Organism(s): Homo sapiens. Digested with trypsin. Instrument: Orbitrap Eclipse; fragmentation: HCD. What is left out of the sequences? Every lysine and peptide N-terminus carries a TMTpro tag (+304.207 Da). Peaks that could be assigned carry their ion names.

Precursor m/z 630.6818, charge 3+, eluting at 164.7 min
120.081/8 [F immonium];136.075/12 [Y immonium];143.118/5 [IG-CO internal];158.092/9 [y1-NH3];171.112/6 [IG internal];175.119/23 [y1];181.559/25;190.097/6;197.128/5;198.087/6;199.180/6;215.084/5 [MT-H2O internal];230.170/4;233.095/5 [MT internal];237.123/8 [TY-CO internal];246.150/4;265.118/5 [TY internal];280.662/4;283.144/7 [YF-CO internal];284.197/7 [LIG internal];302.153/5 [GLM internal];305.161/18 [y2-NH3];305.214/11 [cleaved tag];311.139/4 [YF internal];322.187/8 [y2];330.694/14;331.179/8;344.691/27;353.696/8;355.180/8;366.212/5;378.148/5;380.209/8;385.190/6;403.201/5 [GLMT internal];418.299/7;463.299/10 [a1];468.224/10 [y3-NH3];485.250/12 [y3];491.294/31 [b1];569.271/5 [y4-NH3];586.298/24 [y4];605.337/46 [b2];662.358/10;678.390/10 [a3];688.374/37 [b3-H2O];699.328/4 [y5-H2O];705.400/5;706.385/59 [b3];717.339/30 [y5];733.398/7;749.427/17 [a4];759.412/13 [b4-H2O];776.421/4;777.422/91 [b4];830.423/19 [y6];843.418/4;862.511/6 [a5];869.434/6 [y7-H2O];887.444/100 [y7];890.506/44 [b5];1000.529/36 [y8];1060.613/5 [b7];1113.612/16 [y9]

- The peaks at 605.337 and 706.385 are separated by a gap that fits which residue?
  It works out to 101.048, which fits threonine (T) (residue mass 101.048).

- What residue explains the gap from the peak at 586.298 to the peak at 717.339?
  The difference is 131.041, which corresponds to methionine (M), residue mass 131.040.

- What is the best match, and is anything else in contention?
  WNTALIGLMTYFR (firm, 99%)

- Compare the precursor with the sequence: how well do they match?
  Using the theoretical m/z of 630.6804, one obtains an error of +2.2 ppm.

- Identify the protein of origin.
  Pre-mRNA-processing-splicing factor 8 (PRPF8, Q6P2Q9), residues 1263 to 1275.

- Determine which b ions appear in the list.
  b1, b2, b3, b4, b5 and b7.